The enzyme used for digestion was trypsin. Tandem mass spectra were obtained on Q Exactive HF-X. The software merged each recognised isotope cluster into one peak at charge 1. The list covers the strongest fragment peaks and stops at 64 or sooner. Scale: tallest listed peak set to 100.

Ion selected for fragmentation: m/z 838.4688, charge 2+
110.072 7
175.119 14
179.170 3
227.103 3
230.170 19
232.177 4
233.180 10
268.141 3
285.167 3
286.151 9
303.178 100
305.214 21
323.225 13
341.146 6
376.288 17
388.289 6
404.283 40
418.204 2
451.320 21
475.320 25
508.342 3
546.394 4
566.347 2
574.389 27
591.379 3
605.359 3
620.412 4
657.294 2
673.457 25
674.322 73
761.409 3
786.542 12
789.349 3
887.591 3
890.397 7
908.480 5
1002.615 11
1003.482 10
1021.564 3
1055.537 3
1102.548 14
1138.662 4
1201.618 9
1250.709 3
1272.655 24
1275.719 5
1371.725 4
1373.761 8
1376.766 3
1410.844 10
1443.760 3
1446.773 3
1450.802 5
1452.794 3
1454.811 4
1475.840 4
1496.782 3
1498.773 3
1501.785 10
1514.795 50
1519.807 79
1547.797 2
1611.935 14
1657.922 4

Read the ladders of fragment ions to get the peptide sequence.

A precursor at m/z 838.4688 with charge 2+ means a neutral mass of 1674.923 Da.

y series | from C-terminus | start H2O + H+ (19.018):
y1 175.119: +156.101 = R
y2 303.178: +128.059 = Q
y3 418.204: +115.026 = D
y ion 674.322: +256.118 = perhaps Q + Q
y ion 789.349: +115.027 = D
y ion 890.397: +101.048 = T
y ion 1003.482: +113.085 = L/I
y ion 1102.548: +99.066 = V
y ion 1201.618: +99.070 = V
y ion 1272.655: +71.037 = A
What is left from the last y ion to MH+: 403.28 = V with the terminal +304.21

b ladder as read from the N-terminus, with a proton (1.007) as the base:
b1 404.283: +403.276 = V with the terminal +304.21
b2 475.320: +71.037 = A
b3 574.389: +99.069 = V
b4 673.457: +99.068 = V
b5 786.542: +113.085 = L/I
b6 887.591: +101.049 = T
b7 1002.615: +115.024 = D
b ion 1373.761: +371.146 = an unassigned stretch
MH+ minus water minus the last b ion: 284.16 = a gap that may be Q + R (this step gives no order)

What the steps support is (tmtpro)-VAVVLTD(256.118 Da)DQR; they leave the rest open. Leu and Ile weigh the same, so both are written L.

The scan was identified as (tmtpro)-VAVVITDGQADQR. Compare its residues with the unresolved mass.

- GQA: calculated 256.117, observed 256.118
Its calculated mass is 1674.923 Da, and the precursor gives 1674.923.

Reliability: 99%
Marked peaks: 175.12 -> y1 +R; 303.18 -> y2 +Q; 418.20 -> y3 +D; 674.32 -> y6 +GQA; 789.35 -> y7 +D; 890.40 -> y8 +T; 1003.48 -> y9 +I; 1102.55 -> y10 +V; 1201.62 -> y11 +V; 1272.66 -> y12 +A; 404.28 -> b1 +(tmtpro)-V; 475.32 -> b2 +A; 574.39 -> b3 +V; 673.46 -> b4 +V; 786.54 -> b5 +I; 887.59 -> b6 +T; 1002.62 -> b7 +D; 1373.76 -> b11; 285.17 -> y2-H2O; 286.15 -> y2-NH3; 657.29 -> y6-NH3; 376.29 -> a1; 546.39 -> a3; 305.21 -> intact tag